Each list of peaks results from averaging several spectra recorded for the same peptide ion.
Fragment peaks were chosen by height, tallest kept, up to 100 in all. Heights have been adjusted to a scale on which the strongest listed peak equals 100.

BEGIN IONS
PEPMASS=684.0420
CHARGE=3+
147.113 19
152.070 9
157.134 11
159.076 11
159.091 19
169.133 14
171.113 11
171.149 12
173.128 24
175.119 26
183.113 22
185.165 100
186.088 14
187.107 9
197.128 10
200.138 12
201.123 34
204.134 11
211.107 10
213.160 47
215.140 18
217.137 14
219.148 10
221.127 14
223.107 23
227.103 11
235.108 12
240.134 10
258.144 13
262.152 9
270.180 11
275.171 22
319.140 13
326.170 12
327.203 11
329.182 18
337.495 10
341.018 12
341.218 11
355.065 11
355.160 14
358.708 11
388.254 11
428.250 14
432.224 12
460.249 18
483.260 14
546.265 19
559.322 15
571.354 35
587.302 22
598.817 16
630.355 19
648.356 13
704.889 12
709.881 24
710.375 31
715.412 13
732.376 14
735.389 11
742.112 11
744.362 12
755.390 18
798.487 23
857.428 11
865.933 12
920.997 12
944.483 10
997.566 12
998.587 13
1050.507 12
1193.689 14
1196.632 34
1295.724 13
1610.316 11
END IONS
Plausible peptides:
#1 SLQVGPGMSPVAQINPLVSR | fairly confident, 90%
Formula: C89H152N26O27S | Monoisotopic mass: 2049.1041 Da | Share of listed intensity explained: 20% | Bonds covered: 9 of 19 | Source protein: Phenylacetaldehyde dehydrogenase (feaB, P80668) | Species: Escherichia coli | Residues the ladder does not order: S1-L2, G5-S9, P10-V11, A12-Q13, I14-N15, P16-V18
Fragment ions:
- y5, 571.354
- b2, 201.123
- y1, 175.119
- a2, 173.128
- y7, 798.487
- b2-H2O, 183.113
- b3, 329.182
- y11, 1193.689
- b4, 428.250
- y9, 997.566
- b9, 857.428
- y2, 262.152

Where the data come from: Derived from Escherichia coli. Peptides were fragmented with HCD.